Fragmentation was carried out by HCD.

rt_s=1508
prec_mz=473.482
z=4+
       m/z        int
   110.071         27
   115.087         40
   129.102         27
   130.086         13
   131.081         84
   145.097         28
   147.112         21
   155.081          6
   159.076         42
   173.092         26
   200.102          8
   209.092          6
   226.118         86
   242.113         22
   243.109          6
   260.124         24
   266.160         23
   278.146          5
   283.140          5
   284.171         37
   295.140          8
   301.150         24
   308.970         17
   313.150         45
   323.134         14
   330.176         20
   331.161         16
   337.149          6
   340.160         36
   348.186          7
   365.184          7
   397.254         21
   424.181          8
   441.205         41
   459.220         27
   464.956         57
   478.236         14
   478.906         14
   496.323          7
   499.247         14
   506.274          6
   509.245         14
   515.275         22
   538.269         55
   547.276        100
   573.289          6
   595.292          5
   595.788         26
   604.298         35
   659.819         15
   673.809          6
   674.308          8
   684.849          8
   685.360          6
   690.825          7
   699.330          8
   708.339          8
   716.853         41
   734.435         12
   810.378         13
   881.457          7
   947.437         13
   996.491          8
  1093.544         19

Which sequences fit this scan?
SATAQPQNPDM[+15.9949]THVIHK, 99%

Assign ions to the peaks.
y1+ at 147.11, y2+ at 284.17, y3+ at 397.25, y4+ at 496.32, y6+ at 734.44, y7+ at 881.46, y8+ at 996.49, y9+ at 1093.54, y9++ at 547.28, y9+++ at 365.18, y10++ at 604.30, y12++ at 716.85, y12+++ at 478.24, b2+ at 159.08, b3+ at 260.12, b4+ at 331.16, b5+ at 459.22, y1-H2O+ at 129.10, y1-NH3+ at 130.09, y2-H2O+ at 266.16, y9-CH4SO++ at 515.28, y10-H2O++ at 595.29, y10-NH3++ at 595.79, y11-NH3++ at 659.82, y12-CH4SO++ at 684.85, y12-NH3++ at 708.34, b3-H2O+ at 242.11, b4-H2O+ at 313.15, b5-H2O+ at 441.21, a2+ at 131.08, int. AT-CO at 145.10, int. AT-H2O at 155.08, int. AT at 173.09, int. AQ at 200.10, int. QP at 226.12, int. QN at 243.11, int. TAQ-H2O at 283.14, int. TAQ at 301.15, int. PQN at 340.16, immonium H at 110.07

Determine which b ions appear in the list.
b2, b3, b4 and b5.

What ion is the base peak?
m/z 547.276 is labelled y9++, which refers to the last 9 residues (PDMTHVIHK), charge 2+.